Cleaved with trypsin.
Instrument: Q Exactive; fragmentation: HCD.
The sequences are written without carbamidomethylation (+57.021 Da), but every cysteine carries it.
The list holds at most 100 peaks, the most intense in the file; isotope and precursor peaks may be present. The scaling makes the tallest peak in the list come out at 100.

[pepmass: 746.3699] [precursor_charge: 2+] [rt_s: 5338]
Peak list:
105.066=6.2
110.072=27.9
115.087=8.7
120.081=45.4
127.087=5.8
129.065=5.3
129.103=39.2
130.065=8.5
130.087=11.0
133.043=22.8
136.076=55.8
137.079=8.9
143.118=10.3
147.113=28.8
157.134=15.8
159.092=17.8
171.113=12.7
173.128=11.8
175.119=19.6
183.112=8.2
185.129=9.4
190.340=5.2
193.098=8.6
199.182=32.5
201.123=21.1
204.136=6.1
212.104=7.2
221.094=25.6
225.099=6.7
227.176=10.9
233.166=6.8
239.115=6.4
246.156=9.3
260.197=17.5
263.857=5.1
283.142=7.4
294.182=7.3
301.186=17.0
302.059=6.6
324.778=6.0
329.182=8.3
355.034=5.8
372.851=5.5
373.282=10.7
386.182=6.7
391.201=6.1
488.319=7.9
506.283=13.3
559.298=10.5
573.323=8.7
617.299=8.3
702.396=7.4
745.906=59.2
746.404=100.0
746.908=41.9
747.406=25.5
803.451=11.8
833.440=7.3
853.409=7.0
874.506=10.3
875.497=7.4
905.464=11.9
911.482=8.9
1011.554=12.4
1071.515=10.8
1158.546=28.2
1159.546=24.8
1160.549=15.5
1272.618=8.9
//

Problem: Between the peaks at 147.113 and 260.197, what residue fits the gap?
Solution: That is a gap of 113.084, so it matches leucine or isoleucine (L/I) (residue mass 113.084).

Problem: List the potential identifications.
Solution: {"YGLSCEDFFILK": 0.99}

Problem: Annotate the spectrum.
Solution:
136.08 Y immonium
120.08 F immonium
129.10 y1-H2O
147.11 y1
1158.55 y9
221.09 b2
1159.55 y9 iso1
133.04 C(cam) immonium
260.20 y2
1160.55 y9 iso2
130.09 y1-NH3
1071.52 y8
373.28 y3
137.08 Y immonium iso1
911.48 y7
193.10 a2

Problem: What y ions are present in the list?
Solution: y1, y2, y3, y7, y8 and y9.